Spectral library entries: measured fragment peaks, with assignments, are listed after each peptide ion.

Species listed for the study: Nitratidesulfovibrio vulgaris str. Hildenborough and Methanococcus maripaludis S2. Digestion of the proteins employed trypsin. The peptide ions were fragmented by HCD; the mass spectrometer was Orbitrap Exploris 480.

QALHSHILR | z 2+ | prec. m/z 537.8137
101.071:72 a1
110.072:175 imm H
129.102:490
130.087:101
136.076:140
143.118:42
145.097:850
147.113:227
155.081:60
159.077:47
173.092:473
175.120:247 y1
182.093:42 b2-H2O
200.104:55 b2
200.139:43
231.125:64
243.146:133
251.103:72
266.161:129
268.166:47
274.188:118
279.099:67
284.172:253
288.119:414
308.160:47
381.723:105 y6^2+
385.719:66
394.724:144
412.268:73
423.188:95
438.262:45 y7^2+
443.234:101
451.184:76
452.239:319
474.233:47
478.754:100
487.757:312
520.264:108
520.779:51
526.312:272
528.282:42
528.809:397 prec-H2O^2+
529.296:669 prec-NH3^2+
529.804:168
607.370:74 y5-H2O
624.334:68
625.380:586 y5
663.316:46
739.353:208
757.364:42
762.441:181 y6
770.416:44
775.373:76
788.443:421
800.350:65
810.392:50
833.417:85
875.525:109 y7
885.466:125
886.440:83
903.471:999
911.439:160
947.460:126
974.507:117
Est. probability: 0.95